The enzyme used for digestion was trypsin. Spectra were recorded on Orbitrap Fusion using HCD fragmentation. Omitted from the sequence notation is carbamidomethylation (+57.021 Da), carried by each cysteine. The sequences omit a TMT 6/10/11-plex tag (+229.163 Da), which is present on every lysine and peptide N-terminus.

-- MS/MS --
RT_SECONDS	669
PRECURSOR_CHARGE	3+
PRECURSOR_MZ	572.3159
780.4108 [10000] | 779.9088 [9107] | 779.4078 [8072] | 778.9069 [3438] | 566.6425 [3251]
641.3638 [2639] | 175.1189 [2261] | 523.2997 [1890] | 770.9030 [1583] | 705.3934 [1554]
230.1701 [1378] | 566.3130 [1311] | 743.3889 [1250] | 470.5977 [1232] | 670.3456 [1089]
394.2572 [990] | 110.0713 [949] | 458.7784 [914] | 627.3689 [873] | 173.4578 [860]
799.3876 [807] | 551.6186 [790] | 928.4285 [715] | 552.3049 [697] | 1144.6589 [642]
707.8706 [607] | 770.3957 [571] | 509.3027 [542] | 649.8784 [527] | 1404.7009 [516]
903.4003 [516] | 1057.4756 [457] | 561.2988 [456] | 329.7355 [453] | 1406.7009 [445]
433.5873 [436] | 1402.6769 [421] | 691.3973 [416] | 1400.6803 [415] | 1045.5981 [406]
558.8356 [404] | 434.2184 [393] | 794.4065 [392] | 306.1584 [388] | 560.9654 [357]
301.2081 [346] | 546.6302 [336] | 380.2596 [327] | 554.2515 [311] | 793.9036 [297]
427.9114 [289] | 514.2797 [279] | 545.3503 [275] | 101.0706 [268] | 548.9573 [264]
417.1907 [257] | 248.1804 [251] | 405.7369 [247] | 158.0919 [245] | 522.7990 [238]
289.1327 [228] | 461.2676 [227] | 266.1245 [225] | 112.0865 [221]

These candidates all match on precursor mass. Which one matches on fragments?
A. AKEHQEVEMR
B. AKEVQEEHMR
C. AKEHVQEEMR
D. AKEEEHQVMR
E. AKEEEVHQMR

Candidate E. For the b and y ions, the match counts are 10 for A, 10 for B, 10 for C, 15 for D and 17 for E.

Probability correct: 0.99
Ions assigned: 101.0706 imm Q; 110.0713 imm H; 112.0865 imm R-NH3; 158.0919 y1-NH3; 175.1189 y1; 230.1701 tag ion; 289.1327 y2-NH3; 301.2081 b1; 306.1584 y2; 329.7355 b2++; 394.2572 b3++; 417.1907 y3-NH3; 434.2184 y3; 458.7784 b4++; 523.2997 b5++; 554.2515 y4-NH3; 566.3130 prec-H2O+++; 566.6425 prec-NH3+++; 641.3638 b7++; 670.3456 y5; 705.3934 b8++; 707.8706 y9++; 799.3876 y6; 928.4285 y7; 1045.5981 b5; 1057.4756 y8; 1144.6589 b6